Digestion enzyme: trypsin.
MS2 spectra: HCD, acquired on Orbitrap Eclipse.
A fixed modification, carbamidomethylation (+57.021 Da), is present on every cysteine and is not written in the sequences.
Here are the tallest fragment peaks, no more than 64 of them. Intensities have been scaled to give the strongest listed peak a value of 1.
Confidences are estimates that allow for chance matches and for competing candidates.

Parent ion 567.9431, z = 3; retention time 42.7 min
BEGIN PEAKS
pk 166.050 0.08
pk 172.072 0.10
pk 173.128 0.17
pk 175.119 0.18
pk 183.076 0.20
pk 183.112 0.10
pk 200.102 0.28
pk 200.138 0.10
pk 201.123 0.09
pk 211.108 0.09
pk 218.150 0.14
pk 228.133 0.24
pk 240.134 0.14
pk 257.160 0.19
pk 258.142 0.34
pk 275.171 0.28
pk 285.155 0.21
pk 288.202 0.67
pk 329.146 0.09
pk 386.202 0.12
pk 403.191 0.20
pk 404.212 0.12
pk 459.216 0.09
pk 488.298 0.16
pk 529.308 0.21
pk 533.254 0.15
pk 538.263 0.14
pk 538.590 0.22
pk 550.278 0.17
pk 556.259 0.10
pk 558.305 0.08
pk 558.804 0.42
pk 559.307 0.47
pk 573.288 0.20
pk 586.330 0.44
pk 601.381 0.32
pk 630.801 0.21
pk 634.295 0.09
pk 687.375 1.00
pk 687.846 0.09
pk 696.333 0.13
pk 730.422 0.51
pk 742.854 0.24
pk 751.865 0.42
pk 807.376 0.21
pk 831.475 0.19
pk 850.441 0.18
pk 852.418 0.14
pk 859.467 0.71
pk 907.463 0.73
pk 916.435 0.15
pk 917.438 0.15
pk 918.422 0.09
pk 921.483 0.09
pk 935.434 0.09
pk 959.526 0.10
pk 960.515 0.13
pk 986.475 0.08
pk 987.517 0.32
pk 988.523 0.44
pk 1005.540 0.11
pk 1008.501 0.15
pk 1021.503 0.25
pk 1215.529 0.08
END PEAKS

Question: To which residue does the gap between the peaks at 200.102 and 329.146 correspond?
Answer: A difference of 129.044 is observed; it matches glutamate (E), residue mass 129.043.

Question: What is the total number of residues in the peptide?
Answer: Peptide length = 14 residues.

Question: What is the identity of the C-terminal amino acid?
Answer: Residue: arginine (R).

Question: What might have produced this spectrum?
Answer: AQEIDHSNEFKDLR
Reliability: 99%

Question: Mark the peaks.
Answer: 175.119 -> y1; 288.202 -> y2; 921.483 -> y7; 1008.501 -> y8; 573.288 -> y9++; 630.801 -> y10++; 751.865 -> y12++; 200.102 -> b2; 329.146 -> b3; 386.202 -> y3-NH3; 257.160 -> y4-H2O++; 742.854 -> y12-H2O++; 807.376 -> y13-NH3++; 183.076 -> b2-NH3
Another precursor seems to contribute: RAFLIEEQK (2+, m/z 567.32): 275.171 -> y2; 404.212 -> y3; 488.298 -> b4; 533.254 -> y4; 601.381 -> b5; 730.422 -> b6; 859.467 -> b7; 987.517 -> b8